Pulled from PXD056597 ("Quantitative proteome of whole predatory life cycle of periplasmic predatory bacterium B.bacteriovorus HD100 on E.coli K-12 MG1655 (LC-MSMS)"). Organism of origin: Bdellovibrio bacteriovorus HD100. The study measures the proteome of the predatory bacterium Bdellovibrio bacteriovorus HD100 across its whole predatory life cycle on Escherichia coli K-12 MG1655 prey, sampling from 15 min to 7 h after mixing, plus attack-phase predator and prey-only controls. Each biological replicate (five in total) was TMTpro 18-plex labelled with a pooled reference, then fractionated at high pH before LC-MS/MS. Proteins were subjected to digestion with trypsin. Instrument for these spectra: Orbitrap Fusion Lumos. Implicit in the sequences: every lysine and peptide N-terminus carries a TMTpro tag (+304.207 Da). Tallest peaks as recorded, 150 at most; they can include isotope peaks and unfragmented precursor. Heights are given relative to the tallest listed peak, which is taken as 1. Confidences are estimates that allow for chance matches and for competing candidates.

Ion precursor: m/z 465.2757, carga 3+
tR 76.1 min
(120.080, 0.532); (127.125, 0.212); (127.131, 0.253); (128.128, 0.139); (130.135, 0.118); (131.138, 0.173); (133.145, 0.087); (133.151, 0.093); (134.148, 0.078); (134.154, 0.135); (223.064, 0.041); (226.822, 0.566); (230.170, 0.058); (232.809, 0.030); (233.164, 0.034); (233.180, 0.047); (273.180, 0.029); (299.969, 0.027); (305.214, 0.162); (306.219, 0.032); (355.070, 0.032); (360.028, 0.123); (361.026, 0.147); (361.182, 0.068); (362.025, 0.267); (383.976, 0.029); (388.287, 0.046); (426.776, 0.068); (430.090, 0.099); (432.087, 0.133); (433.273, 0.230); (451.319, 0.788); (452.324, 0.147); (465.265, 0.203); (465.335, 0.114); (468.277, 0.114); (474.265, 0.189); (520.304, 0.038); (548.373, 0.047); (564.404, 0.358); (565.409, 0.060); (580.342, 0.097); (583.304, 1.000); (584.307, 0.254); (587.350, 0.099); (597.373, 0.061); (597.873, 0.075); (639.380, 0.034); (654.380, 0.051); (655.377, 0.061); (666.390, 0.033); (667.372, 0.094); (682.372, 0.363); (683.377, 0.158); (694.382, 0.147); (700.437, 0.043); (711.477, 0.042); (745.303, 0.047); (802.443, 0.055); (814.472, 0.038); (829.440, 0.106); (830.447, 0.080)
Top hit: QFNLLIGER
Confidence in the match: 0.99
Chemical formula: C57[13C]7H105N15[15N]2O17
Calculated monoisotopic mass: 1392.8050 Da
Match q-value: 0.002
Protein: Cell shape-determining protein MreB (mreB, Q6MR84)
Species: Bdellovibrio bacteriovorus
Order not shown by the fragments: G7-R9
Fragment assignments:
120.080: immonium F
127.125: reporter
127.131: reporter
128.128: reporter
130.135: reporter
131.138: reporter
133.145: reporter
133.151: reporter
134.148: reporter
134.154: reporter
305.214: intact tag
306.219: intact tag isotope
361.182: y(3)
433.273: b(1)
474.265: y(4)
580.342: b(2)
587.350: y(5)
666.390: a(3)
694.382: b(3)
700.437: y(6)
814.472: y(7)